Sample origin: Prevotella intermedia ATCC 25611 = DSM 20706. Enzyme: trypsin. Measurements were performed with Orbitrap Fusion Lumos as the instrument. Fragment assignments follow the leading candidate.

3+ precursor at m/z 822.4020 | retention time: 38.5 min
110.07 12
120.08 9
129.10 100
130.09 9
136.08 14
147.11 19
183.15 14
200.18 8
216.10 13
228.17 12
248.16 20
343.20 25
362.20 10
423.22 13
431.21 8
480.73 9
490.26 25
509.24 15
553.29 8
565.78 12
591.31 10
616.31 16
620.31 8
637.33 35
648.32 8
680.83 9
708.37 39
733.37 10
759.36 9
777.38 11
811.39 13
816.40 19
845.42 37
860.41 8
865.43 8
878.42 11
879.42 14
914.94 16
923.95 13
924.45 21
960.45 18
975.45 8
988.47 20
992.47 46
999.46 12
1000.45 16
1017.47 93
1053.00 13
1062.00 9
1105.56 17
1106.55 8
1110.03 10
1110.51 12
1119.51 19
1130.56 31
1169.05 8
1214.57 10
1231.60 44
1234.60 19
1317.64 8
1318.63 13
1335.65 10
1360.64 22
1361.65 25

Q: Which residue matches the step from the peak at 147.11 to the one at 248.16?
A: The spacing comes out at 101.05. That corresponds to threonine (T), residue mass 101.05.

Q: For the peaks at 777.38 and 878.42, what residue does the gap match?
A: Gap of 101.04 observed, consistent with residue mass 101.05 for threonine (T).

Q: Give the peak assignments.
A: 110.07 immonium H; 120.08 immonium F; 129.10 y1-H2O; 130.09 y1-NH3; 147.11 y1; 200.18 a2; 216.10 internal TN; 228.17 b2; 248.16 y2; 343.20 b3; 362.20 y3; 423.22 y7 2+; 480.73 y8 2+; 490.26 b4; 509.24 y9 2+; 553.29 b10 2+; 565.78 y10 2+; 616.31 y11 2+; 637.33 y5; 680.83 y12 2+; 708.37 y6; 759.36 b7-H2O; 777.38 b7; 816.40 precursor-H2O 3+; 845.42 y7; 860.41 b8-H2O; 878.42 b8; 879.42 b16 2+; 914.94 b17 2+; 923.95 y17 2+; 924.45 y17 2+ 13C; 960.45 y8; 975.45 b9-NH3; 988.47 b18 2+; 992.47 b9; 999.46 y9-H2O; 1000.45 y9-NH3; 1017.47 y9; 1053.00 y19-H2O 2+; 1062.00 y19 2+; 1105.56 b10; 1110.51 y20-H2O 2+; 1119.51 y20 2+; 1130.56 y10; 1169.05 y21 2+; 1214.57 y11-NH3; 1231.60 y11; 1234.60 b11; 1317.64 b12-H2O; 1318.63 b12-NH3; 1335.65 b12; 1360.64 y12; 1361.65 y12 13C

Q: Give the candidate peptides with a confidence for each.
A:
1) KVDFQ(+0.98)GTTNLETIGDHAFQNTK [95%]

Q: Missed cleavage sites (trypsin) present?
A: 1 altogether: after K1.